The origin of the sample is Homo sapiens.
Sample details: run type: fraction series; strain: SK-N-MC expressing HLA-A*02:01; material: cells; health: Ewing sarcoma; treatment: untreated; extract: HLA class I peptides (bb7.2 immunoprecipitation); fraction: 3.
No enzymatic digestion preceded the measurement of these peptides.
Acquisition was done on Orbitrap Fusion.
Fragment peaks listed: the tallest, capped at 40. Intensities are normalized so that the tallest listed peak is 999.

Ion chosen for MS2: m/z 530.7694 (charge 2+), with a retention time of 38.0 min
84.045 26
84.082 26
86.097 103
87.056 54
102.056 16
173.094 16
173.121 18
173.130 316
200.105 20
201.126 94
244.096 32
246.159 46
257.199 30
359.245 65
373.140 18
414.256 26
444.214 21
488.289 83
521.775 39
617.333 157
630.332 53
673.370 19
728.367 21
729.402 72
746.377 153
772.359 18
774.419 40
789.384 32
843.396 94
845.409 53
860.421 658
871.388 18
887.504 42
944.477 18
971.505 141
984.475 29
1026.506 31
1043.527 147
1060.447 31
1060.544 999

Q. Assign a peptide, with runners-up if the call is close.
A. SLNEEEIRA
Match probability: 99%
Other possibilities: none close

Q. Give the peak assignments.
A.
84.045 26 Imm-E-H2O
84.082 26 ?
86.097 103 Imm-L/I
87.056 54 Imm-N
102.056 16 Imm-E
173.094 16 ?
173.121 18 ?
173.130 316 a2
200.105 20 ?
201.126 94 b2
244.096 32 int(NE)
246.159 46 y2
257.199 30 ?
359.245 65 y3
373.140 18 int(NEE)
414.256 26 ?
444.214 21 b4
488.289 83 y4
521.775 39 ?
617.333 157 y5
630.332 53 ?
673.370 19 ?
728.367 21 y6-H2O
729.402 72 ?
746.377 153 y6
772.359 18 ?
774.419 40 ?
789.384 32 ?
843.396 94 y7-NH3
845.409 53 ?
860.421 658 y7
871.388 18 ?
887.504 42 ?
944.477 18 ?
971.505 141 ?
984.475 29 ?
1026.506 31 ?
1043.527 147 ?
1060.447 31 ?
1060.544 999 prec

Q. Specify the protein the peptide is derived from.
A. Syntenin-1 (SDCBP, O00560), residues 60 to 68.

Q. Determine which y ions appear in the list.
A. y2, y3, y4, y5, y6 and y7.